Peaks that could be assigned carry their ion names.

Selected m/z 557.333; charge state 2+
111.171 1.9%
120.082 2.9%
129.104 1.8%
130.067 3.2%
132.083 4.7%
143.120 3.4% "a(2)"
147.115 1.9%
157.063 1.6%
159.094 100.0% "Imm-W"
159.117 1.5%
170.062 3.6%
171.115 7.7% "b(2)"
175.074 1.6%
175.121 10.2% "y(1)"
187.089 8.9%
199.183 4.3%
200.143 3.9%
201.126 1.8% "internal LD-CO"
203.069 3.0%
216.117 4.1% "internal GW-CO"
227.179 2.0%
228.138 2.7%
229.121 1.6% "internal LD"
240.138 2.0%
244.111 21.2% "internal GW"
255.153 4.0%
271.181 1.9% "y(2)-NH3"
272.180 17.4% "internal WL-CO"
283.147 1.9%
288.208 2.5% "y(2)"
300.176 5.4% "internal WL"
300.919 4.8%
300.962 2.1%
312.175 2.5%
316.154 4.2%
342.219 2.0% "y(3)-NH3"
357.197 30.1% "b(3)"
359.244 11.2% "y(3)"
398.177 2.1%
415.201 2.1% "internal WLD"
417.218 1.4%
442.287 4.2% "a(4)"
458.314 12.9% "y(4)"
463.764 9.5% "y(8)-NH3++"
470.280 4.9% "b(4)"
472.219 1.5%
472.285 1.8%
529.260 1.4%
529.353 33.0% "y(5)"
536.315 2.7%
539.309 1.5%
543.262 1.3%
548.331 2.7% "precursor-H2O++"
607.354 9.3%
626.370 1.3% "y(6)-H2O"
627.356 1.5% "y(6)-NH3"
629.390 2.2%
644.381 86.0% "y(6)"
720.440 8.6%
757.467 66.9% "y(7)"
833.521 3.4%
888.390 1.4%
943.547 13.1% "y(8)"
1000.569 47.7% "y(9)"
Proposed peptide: IGWLDAVALR - confident, 99%
Formula: C52H84N14O13 | Explained intensity: 82% | Order taken from the database: none

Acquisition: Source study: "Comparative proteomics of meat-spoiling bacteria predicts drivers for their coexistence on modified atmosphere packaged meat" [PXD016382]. Sample details: material: bacterial cells; medium: meat simulation medium; time: exponential growth phase. Cleaved with trypsin. The peptide ions were fragmented by HCD; the mass spectrometer was Q Exactive HF-X.